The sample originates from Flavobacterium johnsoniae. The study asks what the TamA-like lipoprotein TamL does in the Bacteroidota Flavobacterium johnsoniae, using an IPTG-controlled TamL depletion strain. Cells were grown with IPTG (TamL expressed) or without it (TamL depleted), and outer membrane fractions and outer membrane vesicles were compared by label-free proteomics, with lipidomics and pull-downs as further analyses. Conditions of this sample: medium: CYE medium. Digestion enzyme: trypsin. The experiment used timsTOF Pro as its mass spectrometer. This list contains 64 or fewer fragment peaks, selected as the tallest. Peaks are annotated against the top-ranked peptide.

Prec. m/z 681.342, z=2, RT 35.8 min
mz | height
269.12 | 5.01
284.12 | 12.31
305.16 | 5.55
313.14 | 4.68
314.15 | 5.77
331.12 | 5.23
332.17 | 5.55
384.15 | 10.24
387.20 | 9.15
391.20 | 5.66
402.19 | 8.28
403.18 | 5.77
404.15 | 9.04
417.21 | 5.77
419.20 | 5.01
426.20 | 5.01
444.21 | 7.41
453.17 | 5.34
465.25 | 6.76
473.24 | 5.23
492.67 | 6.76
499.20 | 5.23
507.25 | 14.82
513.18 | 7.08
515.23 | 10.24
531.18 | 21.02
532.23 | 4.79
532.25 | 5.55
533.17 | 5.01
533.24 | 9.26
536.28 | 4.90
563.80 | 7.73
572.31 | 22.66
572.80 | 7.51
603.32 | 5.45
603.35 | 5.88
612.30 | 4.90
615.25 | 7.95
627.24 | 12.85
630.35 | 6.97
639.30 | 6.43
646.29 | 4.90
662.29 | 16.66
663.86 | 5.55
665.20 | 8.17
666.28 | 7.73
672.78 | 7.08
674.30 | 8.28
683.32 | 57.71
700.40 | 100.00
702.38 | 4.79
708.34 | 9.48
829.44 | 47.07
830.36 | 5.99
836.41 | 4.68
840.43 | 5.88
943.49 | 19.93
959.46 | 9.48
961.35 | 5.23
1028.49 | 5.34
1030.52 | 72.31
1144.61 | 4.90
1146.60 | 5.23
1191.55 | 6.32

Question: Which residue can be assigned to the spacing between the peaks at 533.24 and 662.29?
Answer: Difference 129.05, in line with glutamate (E) (residue mass 129.04).

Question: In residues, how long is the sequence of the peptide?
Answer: 13 residues long.

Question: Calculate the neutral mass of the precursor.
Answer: 1360.669 Da; that is (m/z − 1.00728) times 2.

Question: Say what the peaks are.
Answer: 314.15 b3-H2O, 331.12 int(SNE), 332.17 b3, 391.20 a4, 419.20 b4, 444.21 int(ISNE), 507.25 y10-NH3++, 515.23 b5-H2O, 533.24 b5, 572.31 y11++, 603.35 y6, 662.29 b6, 700.40 y7, 829.44 y8, 830.36 b8, 943.49 y9, 1030.52 y10

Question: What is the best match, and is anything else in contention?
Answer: SMISNEPANLSAK
Reliability: 0.99

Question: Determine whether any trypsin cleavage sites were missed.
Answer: None were missed.